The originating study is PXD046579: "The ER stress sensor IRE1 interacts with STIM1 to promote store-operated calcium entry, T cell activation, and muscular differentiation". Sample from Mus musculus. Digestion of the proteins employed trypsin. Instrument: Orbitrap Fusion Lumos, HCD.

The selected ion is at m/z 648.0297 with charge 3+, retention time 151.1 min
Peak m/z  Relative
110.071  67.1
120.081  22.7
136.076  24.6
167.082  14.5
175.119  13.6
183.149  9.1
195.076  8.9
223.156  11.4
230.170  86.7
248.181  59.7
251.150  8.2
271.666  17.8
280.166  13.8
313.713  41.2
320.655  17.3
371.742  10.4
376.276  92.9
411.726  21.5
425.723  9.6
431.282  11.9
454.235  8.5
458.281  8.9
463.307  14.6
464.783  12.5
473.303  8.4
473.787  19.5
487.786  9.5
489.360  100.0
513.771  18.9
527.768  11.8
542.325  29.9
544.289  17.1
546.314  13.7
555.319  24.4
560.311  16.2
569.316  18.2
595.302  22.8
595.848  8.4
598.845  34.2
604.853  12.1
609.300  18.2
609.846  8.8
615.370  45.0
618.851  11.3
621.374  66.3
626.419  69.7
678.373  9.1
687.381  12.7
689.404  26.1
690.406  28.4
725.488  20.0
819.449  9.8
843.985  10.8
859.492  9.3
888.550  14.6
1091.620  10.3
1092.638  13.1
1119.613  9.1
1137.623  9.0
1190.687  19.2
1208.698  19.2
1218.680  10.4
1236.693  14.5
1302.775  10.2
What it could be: {"(tmt)-SRS(ph)PLGFYVHLK(tmt)": "near certain"}
Elemental formula: C82[13C]8H143N20[15N]2O23P
Calculated mass: 1941.0643 Da
Matched intensity: 55%
Bonds covered: 9 of 11
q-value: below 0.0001
Order not fixed by the main ion series: S1-R2, P4-L5
Peaks accounted for: y1 = 376.276, y2 = 489.360, y3 = 626.419, y3^2 = 313.713, y4 = 725.488, y5 = 888.550, y7 = 1092.638, y9 = 1302.775, b2 = 473.303, b3^2 = 320.655, b5^2 = 425.723, b6^2 = 454.235, b7^2 = 527.768, b8^2 = 609.300, b3-98 = 542.325, b3-98^2 = 271.666, b8-98 = 1119.613, b8-98^2 = 560.311, b9-98 = 1218.680, b9-98^2 = 609.846, b10-98^2 = 678.373, prec-98^3 = 615.370, int(HL-28) = 223.156, int(HL) = 251.150, H immonium = 110.071, F immonium = 120.081, Y immonium = 136.076, intact tag = 230.170